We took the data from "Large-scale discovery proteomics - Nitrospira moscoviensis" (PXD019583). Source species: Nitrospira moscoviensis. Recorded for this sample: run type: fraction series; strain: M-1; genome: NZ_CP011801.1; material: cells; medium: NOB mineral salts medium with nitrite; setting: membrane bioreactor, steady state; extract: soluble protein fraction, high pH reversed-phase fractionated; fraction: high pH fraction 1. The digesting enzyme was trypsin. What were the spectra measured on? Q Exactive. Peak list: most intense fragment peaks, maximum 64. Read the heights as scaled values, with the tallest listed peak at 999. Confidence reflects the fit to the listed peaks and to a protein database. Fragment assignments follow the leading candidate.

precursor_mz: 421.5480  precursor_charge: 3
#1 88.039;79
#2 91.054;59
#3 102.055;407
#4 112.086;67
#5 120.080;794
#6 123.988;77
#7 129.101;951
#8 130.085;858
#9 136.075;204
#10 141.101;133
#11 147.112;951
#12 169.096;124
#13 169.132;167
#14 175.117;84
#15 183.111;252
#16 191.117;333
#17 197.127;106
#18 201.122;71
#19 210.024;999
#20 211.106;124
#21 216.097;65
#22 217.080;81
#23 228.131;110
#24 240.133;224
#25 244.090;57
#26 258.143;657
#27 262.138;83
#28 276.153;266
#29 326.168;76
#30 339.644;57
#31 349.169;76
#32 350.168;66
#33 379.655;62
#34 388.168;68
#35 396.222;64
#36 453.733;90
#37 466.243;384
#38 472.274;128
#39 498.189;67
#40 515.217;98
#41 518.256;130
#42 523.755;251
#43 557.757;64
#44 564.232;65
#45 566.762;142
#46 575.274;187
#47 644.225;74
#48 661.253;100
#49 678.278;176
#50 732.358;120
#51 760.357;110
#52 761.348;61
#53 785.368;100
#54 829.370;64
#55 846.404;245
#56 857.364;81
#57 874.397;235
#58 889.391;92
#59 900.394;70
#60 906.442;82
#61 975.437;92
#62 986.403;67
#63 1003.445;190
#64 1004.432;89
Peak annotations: 88.04 imm D; 102.06 imm E; 112.09 imm R-NH3; 129.10 y1-H2O; 130.09 y1-NH3; 136.08 imm Y; 147.11 y1; 211.11 b2-NH3; 228.13 b2; 258.14 y2-H2O; 276.15 y2; 326.17 int PVE; 396.22 y6²⁺; 453.73 y7²⁺; 472.27 y4; 515.22 int NEDR; 518.26 y8²⁺; 566.76 y9-NH3²⁺; 575.27 y9²⁺
First choice: LNEDRYPVEK (99%)
Modified residues: none
Molecular formula: C55H87N15O19
Monoisotopic mass: 1261.6303 Da
Mass error: -6.4 ppm
Intensity explained: 45%
Backbone bonds with an ion: 7 of 9
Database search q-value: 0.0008
Taxon: Nitrospira moscoviensis
Order not shown by the fragments: R5-Y6, P7-V8